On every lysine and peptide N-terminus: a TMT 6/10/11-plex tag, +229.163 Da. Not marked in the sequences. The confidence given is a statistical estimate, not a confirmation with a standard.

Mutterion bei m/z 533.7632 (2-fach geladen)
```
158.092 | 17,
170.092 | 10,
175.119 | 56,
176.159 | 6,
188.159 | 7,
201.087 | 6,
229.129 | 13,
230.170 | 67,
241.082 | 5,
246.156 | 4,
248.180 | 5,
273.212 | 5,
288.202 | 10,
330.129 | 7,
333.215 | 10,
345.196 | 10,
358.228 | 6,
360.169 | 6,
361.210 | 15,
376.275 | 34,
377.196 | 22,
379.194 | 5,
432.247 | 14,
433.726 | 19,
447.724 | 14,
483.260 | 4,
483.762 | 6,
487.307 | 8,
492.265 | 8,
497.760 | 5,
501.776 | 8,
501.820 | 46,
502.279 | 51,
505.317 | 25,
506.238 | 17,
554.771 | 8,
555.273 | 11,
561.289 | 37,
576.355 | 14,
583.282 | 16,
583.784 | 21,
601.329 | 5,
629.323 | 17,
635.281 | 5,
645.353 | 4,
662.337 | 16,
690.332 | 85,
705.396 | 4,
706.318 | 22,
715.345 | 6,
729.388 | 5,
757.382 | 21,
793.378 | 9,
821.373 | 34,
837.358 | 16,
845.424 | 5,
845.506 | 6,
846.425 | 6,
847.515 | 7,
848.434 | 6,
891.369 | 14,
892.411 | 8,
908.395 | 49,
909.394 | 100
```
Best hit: MAEEMAR (confidence 99%)
Modifications: only the fixed ones | Molecular formula: C40[13C]4H76N11[15N]O14S2 | Calculated monoisotopic mass: 1065.5150 Da | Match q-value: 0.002 | Source protein: Heat shock protein 22 (Hsp22, P02515) | Taxon: Drosophila melanogaster | Residues the ladder does not order: none
Ions assigned:
- 158.092: y1-NH3
- 175.119: y1
- 229.129: y2-NH3
- 230.170: tag ion
- 246.156: y2
- 330.129: int(AEE)
- 333.215: a1
- 360.169: y3-NH3
- 361.210: b1
- 377.196: y3
- 432.247: b2
- 506.238: y4
- 561.289: b3
- 635.281: y5
- 662.337: a4
- 690.332: b4
- 706.318: y6
- 793.378: a5
- 821.373: b5
- 892.411: b6

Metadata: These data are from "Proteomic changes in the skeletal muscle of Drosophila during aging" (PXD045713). The analysed material came from Drosophila melanogaster. Sample conditions: run type: fraction series; strain: w1118; material: thorax (skeletal muscle), male; mixed conditions: age 1 week and 8 weeks; fraction: 3. Digestion of the proteins employed trypsin. Fragmentation by HCD; spectra measured on Orbitrap Fusion.